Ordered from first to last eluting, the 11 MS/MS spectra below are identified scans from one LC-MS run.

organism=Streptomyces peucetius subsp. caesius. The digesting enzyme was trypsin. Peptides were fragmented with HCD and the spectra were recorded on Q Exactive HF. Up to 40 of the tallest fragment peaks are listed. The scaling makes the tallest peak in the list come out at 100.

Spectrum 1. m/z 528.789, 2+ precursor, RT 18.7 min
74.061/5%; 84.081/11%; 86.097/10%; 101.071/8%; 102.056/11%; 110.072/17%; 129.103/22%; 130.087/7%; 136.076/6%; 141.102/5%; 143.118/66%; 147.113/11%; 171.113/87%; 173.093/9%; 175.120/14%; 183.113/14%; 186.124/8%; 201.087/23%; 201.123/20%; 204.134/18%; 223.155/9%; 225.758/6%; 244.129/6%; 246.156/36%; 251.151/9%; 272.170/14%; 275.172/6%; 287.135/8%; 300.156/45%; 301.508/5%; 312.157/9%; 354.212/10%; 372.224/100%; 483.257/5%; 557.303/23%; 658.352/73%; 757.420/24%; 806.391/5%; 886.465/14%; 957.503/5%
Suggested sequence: VAEVTGQPAGK [very high]
Theoretical neutral mass: 1055.5611 Da
Taxon: Streptomyces peucetius
Residues the ladder does not order: T5-Q7
Peak identities: {"T immonium": 74.06, "K-17 immonium": 84.08, "Q immonium": 101.07, "E immonium": 102.06, "y1-18": 129.10, "y1-17": 130.09, "a2": 143.12, "y1": 147.11, "b2": 171.11, "AE-28 internal": 173.09, "VT-18 internal": 183.11, "y2-18": 186.12, "AE internal": 201.09, "VT internal": 201.12, "y2": 204.13, "y3": 275.17, "TGQ internal": 287.14, "b3": 300.16, "y4-18": 354.21, "y4": 372.22, "y5-17": 483.26, "y7": 658.35, "y8": 757.42, "y9": 886.47, "y10": 957.50}

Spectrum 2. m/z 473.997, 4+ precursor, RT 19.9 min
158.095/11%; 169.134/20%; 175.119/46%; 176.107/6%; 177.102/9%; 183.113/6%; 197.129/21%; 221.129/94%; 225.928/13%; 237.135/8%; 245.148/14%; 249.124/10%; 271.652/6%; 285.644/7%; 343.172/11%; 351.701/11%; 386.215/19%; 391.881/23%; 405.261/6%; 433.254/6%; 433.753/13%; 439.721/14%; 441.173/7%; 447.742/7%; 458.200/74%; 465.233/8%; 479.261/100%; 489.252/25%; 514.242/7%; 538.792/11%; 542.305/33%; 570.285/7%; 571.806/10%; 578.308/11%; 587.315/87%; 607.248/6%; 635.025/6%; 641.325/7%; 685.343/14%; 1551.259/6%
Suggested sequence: RGEDHRFEAPRPAAQR [high]
Theoretical neutral mass: 1891.9514 Da
Taxon: Streptomyces peucetius
Residues the ladder does not order: R1-E3, H5-R6, F7-E8, A9-R11, P12-Q15
Peak identities: {"y1-17": 158.10, "y1": 175.12, "y5^2": 271.65, "b3": 343.17, "y8^2": 433.75, "b4-17": 441.17, "b4": 458.20, "y12^3": 479.26, "b8^2": 514.24, "y5": 542.31, "y10^2": 571.81}

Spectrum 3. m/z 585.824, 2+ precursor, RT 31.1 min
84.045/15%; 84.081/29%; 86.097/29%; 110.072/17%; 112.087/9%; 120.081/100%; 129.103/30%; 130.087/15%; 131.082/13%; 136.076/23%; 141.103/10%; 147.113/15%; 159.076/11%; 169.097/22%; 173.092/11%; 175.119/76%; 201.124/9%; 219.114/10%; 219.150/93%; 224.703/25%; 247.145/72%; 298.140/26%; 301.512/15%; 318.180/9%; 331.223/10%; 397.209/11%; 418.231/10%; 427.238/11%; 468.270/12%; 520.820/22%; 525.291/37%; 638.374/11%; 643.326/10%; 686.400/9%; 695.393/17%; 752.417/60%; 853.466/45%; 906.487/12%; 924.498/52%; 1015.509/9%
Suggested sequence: VFATGGLGGVHR [very high]
Theoretical neutral mass: 1169.6305 Da
Taxon: Streptomyces peucetius
Residues the ladder does not order: V1-F2, G9-H11
Peak identities: {"L/I immonium": 86.10, "H immonium": 110.07, "R-17 immonium": 112.09, "F immonium": 120.08, "TG-28 internal": 131.08, "TG internal": 159.08, "AT internal": 173.09, "y1": 175.12, "FA internal": 219.11, "a2": 219.15, "b2": 247.15, "b3": 318.18, "y9-18^2": 418.23, "y9^2": 427.24, "y4": 468.27, "y5": 525.29, "y6": 638.37, "y7": 695.39, "y8": 752.42, "y9": 853.47, "y10-18": 906.49, "y10": 924.50}

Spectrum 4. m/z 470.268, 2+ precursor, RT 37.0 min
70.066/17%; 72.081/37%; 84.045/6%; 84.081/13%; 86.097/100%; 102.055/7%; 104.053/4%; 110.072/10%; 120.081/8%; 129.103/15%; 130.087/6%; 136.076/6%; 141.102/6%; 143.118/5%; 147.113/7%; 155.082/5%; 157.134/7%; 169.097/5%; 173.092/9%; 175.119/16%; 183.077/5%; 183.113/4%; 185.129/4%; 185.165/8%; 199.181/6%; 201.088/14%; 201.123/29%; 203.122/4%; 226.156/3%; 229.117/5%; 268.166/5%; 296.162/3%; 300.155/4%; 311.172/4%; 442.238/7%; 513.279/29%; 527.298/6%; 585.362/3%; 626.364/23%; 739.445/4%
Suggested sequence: ALDLPGTPR [high]
Theoretical neutral mass: 938.5185 Da
Residues the ladder does not order: A1-L2, P5-P8
Peak identities: {"P immonium": 70.07, "L/I immonium": 86.10, "a2": 157.13, "y1": 175.12, "b2": 185.13, "LPG internal": 268.17, "b3": 300.16, "y5": 527.30}

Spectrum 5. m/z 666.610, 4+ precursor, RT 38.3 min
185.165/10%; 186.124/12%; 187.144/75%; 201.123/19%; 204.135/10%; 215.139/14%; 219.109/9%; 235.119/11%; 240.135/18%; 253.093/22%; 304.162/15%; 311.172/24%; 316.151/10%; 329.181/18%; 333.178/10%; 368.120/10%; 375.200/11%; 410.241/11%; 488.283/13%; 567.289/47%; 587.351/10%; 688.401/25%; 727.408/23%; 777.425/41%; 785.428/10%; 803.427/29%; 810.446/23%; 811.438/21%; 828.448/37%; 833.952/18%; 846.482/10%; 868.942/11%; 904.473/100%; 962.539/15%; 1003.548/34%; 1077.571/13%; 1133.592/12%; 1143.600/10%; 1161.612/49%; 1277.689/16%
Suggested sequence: TINRLETVDSGSISIDGKPLPHEGK [very high]
Theoretical neutral mass: 2662.3926 Da
Residues the ladder does not order: T1-I2, R4-E6, S10-I13, S14-I15, G17-K18, P19-L20, P21-H22, G24-K25
Peak identities: {"y2-18": 186.12, "a2": 187.14, "TV internal": 201.12, "y2": 204.14, "b2": 215.14, "PH internal": 235.12, "b3-18": 311.17, "y3-17": 316.15, "b3": 329.18, "y3": 333.18, "y5": 567.29, "b6": 727.41, "y7": 777.43, "b7-18": 810.45, "y16^2": 811.44, "b7": 828.45, "y17^2": 868.94, "y9": 962.54, "y10": 1077.57, "y12": 1277.69}

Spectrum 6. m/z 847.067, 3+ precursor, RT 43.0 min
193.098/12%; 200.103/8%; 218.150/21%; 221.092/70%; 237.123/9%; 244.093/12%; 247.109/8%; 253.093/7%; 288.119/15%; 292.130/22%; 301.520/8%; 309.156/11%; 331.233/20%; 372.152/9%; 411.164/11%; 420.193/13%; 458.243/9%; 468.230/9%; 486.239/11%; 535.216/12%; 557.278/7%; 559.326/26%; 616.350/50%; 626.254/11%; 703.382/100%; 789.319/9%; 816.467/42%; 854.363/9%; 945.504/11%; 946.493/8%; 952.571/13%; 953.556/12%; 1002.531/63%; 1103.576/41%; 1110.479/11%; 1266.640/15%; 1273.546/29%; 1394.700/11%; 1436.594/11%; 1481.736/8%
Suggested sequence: YGAQDISAHDSGAYTGEISGPMLAK [very high]
Theoretical neutral mass: 2538.1697 Da
Taxon: Streptomyces peucetius
Residues the ladder does not order: Y1-G2, Q4-D5, I6-D10, G12-A13, P21-M22, A24-K25
Peak identities: {"a2": 193.10, "AQ internal": 200.10, "y2": 218.15, "b2": 221.09, "QD internal": 244.09, "HD internal": 253.09, "TGE internal": 288.12, "b3": 292.13, "y3": 331.23, "GAQD internal": 372.15, "SAHD internal": 411.16, "b5": 535.22, "y5": 559.33, "y6": 616.35, "y7": 703.38, "y8": 816.47, "y9": 945.50, "y10": 1002.53, "y11": 1103.58, "y12": 1266.64, "b13": 1273.55, "y14": 1394.70, "y15": 1481.74}

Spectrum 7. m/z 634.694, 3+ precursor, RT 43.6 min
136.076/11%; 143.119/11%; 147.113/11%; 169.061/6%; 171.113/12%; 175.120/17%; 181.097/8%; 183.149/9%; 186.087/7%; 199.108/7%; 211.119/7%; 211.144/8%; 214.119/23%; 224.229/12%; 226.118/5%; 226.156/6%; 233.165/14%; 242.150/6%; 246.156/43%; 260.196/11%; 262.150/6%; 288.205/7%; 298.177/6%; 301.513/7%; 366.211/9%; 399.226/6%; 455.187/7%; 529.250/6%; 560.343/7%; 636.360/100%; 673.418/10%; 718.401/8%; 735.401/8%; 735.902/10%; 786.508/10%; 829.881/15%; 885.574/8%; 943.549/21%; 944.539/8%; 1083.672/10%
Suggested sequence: IFKDAGVEVPKTIDELK [high]
Theoretical neutral mass: 1901.0510 Da
Residues the ladder does not order: I1-V7, E8-V9, P10-K11, T12-E15
Peak identities: {"y1": 147.11, "a2": 233.17, "y2": 260.20, "b7^2": 366.21, "y6": 718.40, "y8": 943.55}

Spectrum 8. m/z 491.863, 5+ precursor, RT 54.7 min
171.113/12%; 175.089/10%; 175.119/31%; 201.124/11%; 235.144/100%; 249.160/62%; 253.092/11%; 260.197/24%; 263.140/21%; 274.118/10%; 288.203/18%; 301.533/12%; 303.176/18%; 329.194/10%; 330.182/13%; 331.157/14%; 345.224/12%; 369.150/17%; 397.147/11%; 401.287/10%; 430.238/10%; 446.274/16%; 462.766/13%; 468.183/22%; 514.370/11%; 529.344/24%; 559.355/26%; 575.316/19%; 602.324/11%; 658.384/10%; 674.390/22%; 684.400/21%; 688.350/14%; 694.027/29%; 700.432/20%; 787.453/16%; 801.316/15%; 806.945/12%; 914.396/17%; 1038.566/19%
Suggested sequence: VYLGSDHAGFELKNHLVEWLK [high]
Theoretical neutral mass: 2454.2696 Da
Taxon: Streptomyces peucetius
Residues the ladder does not order: V1-Y2, G4-A8, G9-K13, H15-L16, L20-K21
Peak identities: {"a2": 235.14, "y2": 260.20, "b2": 263.14, "GSDH internal": 397.15, "y3": 446.27, "y7^2": 462.77, "y4": 575.32, "y5": 674.39, "y18^3": 694.03, "y13^2": 806.95, "y8": 1038.57}

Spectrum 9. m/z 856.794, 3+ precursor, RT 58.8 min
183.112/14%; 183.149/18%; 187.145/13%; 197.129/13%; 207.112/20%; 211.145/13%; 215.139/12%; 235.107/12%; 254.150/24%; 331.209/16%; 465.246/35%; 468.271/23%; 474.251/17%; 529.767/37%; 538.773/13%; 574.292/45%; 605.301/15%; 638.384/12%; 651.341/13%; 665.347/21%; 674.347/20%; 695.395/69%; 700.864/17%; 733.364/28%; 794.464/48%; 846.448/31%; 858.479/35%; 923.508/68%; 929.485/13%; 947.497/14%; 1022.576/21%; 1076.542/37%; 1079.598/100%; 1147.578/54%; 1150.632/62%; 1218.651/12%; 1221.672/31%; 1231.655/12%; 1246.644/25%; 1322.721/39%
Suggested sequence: RFTAEQLTEAVTAAGVEVGAVHGVR [very high]
Theoretical neutral mass: 2567.3456 Da
Residues the ladder does not order: R1-E5, G19-V21, G23-R25
Peak identities: {"LT-28 internal": 187.15, "LT-18 internal": 197.13, "LT internal": 215.14, "y3": 331.21, "b8-18^2": 465.25, "y4": 468.27, "b8^2": 474.25, "b9-18^2": 529.77, "b9^2": 538.77, "b10^2": 574.29, "b5": 605.30, "b12-18^2": 665.35, "b12^2": 674.35, "y7": 695.40, "b13-18^2": 700.86, "b6": 733.36, "y8": 794.46, "b7": 846.45, "y9": 923.51, "b8-18": 929.49, "b8": 947.50, "y10": 1022.58, "b9": 1076.54, "y11": 1079.60, "b10": 1147.58, "y12": 1150.63, "a11": 1218.65, "y13": 1221.67, "b11": 1246.64, "y14": 1322.72}

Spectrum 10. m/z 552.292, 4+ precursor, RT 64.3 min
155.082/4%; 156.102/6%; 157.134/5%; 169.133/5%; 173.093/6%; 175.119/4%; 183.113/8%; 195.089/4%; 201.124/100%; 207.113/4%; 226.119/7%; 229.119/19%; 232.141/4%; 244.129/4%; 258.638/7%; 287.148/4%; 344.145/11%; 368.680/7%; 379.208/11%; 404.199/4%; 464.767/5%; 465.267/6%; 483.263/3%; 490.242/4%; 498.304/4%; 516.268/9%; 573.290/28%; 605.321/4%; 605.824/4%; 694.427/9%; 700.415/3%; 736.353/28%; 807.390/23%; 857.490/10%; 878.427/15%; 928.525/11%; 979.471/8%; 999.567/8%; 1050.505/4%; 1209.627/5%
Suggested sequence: DLDLLRPVYAATAAYGHFGR [very high]
Theoretical neutral mass: 2205.1331 Da
Taxon: Streptomyces peucetius
Residues the ladder does not order: D1-L2, L4-A10
Peak identities: {"AT-18 internal": 155.08, "AT internal": 173.09, "y1": 175.12, "GH internal": 195.09, "a2": 201.12, "AAT-18 internal": 226.12, "b2": 229.12, "y2": 232.14, "AAT internal": 244.13, "y4^2": 258.64, "y5^2": 287.15, "b3": 344.15, "y6^2": 368.68, "y3": 379.21, "y7^2": 404.20, "y9^2": 490.24, "DLLR internal": 498.30, "y4": 516.27, "y5": 573.29, "b11-17^2": 605.82, "y6": 736.35, "y7": 807.39, "y8": 878.43, "y9": 979.47, "y10": 1050.51}

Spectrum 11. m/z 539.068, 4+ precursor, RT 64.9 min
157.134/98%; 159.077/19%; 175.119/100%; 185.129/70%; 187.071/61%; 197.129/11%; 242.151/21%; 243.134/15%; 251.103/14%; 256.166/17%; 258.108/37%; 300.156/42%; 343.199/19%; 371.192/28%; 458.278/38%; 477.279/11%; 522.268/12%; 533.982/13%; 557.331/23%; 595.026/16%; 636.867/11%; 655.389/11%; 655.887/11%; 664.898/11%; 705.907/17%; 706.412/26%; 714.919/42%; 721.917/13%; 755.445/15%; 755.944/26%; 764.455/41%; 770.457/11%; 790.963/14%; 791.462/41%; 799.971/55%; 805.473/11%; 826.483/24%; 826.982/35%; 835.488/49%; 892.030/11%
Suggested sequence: LAGELAAVTALLDREVSLRR [very high]
Theoretical neutral mass: 2152.2328 Da
Taxon: Streptomyces peucetius
Residues the ladder does not order: L1-A2, T9-D13, R14-R19
Peak identities: {"a2": 157.13, "GE-28 internal": 159.08, "y1": 175.12, "b2": 185.13, "GE internal": 187.07, "b3": 242.15, "EL internal": 243.13, "LAA internal": 256.17, "AGE internal": 258.11, "GEL internal": 300.16, "a4": 343.20, "b4": 371.19, "y7^2": 458.28, "y15^3": 557.33, "y16^3": 595.03, "y11-18^2": 655.39, "y11-17^2": 655.89, "y12-18^2": 705.91, "y12-17^2": 706.41, "y12^2": 714.92, "y13-18^2": 755.45, "y13-17^2": 755.94, "y13^2": 764.46, "y14-18^2": 790.96, "y14-17^2": 791.46, "y14^2": 799.97, "y15-17^2": 826.98, "y15^2": 835.49, "y16^2": 892.03}